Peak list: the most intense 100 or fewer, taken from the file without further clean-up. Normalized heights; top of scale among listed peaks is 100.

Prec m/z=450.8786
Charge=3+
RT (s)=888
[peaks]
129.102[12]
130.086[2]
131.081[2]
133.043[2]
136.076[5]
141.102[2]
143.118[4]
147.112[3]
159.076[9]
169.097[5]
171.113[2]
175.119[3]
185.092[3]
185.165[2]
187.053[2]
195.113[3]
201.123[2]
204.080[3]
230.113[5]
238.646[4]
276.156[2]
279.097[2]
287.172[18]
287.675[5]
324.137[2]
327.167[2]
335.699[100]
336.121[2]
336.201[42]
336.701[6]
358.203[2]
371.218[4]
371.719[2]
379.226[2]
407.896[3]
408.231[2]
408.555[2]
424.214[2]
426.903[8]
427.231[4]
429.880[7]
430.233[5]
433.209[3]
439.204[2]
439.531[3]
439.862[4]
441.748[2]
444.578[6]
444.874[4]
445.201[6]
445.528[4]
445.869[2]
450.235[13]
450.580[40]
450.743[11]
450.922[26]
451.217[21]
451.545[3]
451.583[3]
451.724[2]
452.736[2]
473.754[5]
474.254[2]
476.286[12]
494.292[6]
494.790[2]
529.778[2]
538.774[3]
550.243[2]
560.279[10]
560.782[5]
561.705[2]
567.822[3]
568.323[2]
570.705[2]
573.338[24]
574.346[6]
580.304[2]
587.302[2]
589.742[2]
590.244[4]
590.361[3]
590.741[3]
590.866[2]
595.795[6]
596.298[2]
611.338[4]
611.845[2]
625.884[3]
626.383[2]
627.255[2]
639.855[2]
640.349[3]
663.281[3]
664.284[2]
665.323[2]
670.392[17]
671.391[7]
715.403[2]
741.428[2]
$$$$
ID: C[Carbamidomethyl]ASQLKEEEEK
Probability: 90%
Mods: carbamidomethylation on C1
Formula: C54H91N15O23S
Error: +0.5 ppm
Neutral mass: 1349.614 Da
Assigned peaks: 147.112: y1 | 276.156: y2 | 663.281: y5 | 452.736: y7++ | 560.279: y9++ | 595.795: y10++ | 129.102: y1-H2O | 130.086: y1-NH3 | 133.043: a1 | 204.080: a2 | 444.874: parent-H2O+++ | 445.201: parent-NH3+++ | 560.782: y9++ M+1 | 596.298: y10++ M+1 | 664.284: y5 M+1

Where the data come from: Sample details: run type: standard. Ion dissociation was performed by HCD. Material: synthetic peptides.